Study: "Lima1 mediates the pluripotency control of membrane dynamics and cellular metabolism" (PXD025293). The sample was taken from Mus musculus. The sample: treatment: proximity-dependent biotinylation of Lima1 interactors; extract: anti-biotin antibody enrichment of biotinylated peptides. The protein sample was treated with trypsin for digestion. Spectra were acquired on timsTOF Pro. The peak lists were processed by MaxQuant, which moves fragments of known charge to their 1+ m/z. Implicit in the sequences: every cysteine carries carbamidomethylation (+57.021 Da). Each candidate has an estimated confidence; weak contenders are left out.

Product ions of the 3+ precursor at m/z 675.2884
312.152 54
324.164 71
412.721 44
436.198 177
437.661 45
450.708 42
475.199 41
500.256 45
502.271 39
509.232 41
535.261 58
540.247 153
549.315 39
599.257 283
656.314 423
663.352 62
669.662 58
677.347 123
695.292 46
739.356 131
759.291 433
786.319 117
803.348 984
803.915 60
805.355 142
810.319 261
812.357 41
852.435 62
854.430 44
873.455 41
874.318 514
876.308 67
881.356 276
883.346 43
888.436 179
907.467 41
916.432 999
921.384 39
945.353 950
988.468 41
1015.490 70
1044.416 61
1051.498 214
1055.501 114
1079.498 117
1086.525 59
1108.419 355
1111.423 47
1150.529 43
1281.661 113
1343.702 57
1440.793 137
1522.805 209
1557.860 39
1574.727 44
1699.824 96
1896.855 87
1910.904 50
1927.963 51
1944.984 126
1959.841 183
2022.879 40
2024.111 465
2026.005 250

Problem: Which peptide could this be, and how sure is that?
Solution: SVHGFQM[+15.9949]LYADCYM[+15.9949]NR
Reliability: high, 99%

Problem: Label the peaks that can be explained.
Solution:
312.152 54 unknown
324.164 71 b3
412.721 44 unknown
436.198 177 y3
437.661 45 y6++
450.708 42 unknown
475.199 41 unknown
500.256 45 unknown
502.271 39 unknown
509.232 41 unknown
535.261 58 y4-CH4SO
540.247 153 b9++
549.315 39 unknown
599.257 283 y4
656.314 423 b6
663.352 62 unknown
669.662 58 unknown
677.347 123 unknown
695.292 46 y5-CH4SO
739.356 131 b7-CH4SO
759.291 433 y5
786.319 117 b7-NH3
803.348 984 b7
803.915 60 unknown
805.355 142 unknown
810.319 261 y6-CH4SO
812.357 41 unknown
852.435 62 b8-CH4SO
854.430 44 unknown
873.455 41 unknown
874.318 514 y6
876.308 67 unknown
881.356 276 y7-CH4SO
883.346 43 unknown
888.436 179 a8
907.467 41 unknown
916.432 999 b8
921.384 39 unknown
945.353 950 y7
988.468 41 unknown
1015.490 70 unknown
1044.416 61 y8-CH4SO
1051.498 214 a9
1055.501 114 unknown
1079.498 117 b9
1086.525 59 unknown
1108.419 355 y8
1111.423 47 unknown
1150.529 43 b10
1281.661 113 unknown
1343.702 57 unknown
1440.793 137 unknown
1522.805 209 unknown
1557.860 39 unknown
1574.727 44 unknown
1699.824 96 unknown
1896.855 87 unknown
1910.904 50 unknown
1927.963 51 unknown
1944.984 126 unknown
1959.841 183 unknown
2022.879 40 unknown
2024.111 465 unknown
2026.005 250 unknown

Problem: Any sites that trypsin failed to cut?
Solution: No missed sites.

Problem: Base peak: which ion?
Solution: You are looking at b8 at m/z 916.432, which corresponds to the first 8 residues (SVHGFQML), charge 1+.

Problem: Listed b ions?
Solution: b3, b6, b7, b8, b9 and b10.

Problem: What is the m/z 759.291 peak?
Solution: mz=759.291; ion=y5; description=the last 5 residues (CYMNR), charge 1+